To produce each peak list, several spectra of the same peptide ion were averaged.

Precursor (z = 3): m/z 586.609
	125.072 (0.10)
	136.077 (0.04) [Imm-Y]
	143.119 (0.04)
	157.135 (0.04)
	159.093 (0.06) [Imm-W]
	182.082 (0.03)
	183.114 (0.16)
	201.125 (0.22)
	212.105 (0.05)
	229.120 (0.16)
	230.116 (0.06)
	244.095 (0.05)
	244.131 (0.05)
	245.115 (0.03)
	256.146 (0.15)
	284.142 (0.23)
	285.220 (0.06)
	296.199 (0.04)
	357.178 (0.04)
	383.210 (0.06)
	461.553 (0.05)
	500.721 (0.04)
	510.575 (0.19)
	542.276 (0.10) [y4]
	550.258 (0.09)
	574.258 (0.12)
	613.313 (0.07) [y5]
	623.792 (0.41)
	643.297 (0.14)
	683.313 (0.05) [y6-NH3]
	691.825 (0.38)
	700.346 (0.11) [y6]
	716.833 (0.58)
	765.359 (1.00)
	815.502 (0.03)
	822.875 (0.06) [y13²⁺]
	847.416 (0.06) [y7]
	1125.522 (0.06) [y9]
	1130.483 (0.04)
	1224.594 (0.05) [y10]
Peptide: LDPWVFMFSAGYRF, carrying a sodium ion in place of a proton (+21.982 Da) at an undetermined site, highly likely
Protein match: Outer membrane protein W (ompW, P0A915); Residues: 199-212

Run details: Taxon: Escherichia coli. How were the ions fragmented? By HCD.